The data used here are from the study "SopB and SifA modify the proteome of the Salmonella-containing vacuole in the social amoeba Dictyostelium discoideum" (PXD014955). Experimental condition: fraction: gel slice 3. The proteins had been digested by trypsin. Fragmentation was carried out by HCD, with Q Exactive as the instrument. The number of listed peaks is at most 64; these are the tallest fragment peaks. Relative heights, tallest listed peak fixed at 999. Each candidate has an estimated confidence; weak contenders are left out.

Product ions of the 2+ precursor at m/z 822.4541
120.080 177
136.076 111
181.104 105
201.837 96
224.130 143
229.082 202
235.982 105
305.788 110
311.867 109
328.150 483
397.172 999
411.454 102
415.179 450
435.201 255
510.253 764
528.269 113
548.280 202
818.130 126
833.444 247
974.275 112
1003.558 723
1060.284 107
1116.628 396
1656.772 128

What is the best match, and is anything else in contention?
[+42.0106]-GEVSLIGITAILC[+57.0215]QK 99%

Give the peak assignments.
b4-H2O (397.172), b5-H2O (510.253), y9 (1003.558), b3 (328.150), b4 (415.179), y10 (1116.628), y3 (435.201), y7 (833.444), b2 (229.082), y4 (548.280), b5 (528.269)

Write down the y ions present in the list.
y3, y4, y7, y9 and y10.

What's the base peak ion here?
What appears at m/z 397.172 is b4-H2O, namely the first 4 residues (GEVS), charge 1+ after loss of water.

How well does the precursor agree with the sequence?
The calculated value is m/z 822.4555, and the resulting error is -1.7 ppm.